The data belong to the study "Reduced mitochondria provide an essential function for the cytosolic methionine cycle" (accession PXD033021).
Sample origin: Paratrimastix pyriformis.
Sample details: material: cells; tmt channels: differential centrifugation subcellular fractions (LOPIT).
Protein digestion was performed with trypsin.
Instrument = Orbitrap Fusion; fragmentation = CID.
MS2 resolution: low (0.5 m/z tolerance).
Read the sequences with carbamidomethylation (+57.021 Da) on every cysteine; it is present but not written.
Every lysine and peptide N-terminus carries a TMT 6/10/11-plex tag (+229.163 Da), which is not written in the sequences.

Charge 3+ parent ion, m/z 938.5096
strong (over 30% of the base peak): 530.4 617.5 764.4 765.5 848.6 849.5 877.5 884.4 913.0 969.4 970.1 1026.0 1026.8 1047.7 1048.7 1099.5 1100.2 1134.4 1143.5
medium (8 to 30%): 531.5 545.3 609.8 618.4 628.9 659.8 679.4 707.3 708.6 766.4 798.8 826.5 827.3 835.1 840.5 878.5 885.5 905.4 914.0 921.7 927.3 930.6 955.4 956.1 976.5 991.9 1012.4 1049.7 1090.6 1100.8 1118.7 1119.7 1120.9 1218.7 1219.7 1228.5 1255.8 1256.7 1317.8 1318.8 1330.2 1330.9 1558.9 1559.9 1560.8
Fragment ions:
b14(2+): 884.4
y3: 530.4
y5: 764.4
b17(2+): 1026.0
b16(2+): 969.4
y4: 617.5
y8: 1047.7
b18(2+): 1099.5
y5 iso1: 765.5
b13(2+): 848.6
y6: 877.5
y9: 1118.7
y3 iso1: 531.5
b12: 1558.9
y4 iso1: 618.4
b21(2+): 1219.7
b6: 905.4
b10: 1317.8
y16(2+): 955.4
b4: 679.4
y13(2+): 798.8
b10 iso1: 1318.8
y10: 1255.8
b7: 976.5
Peptide: MGCTPEAIEVLQHAGLLFSPGK [99%]
Chemical formula: C120[13C]8H207N29[15N]2O35S2 | Error: +1.7 ppm | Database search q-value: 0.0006 | Precursor neutral mass: 2812.507 Da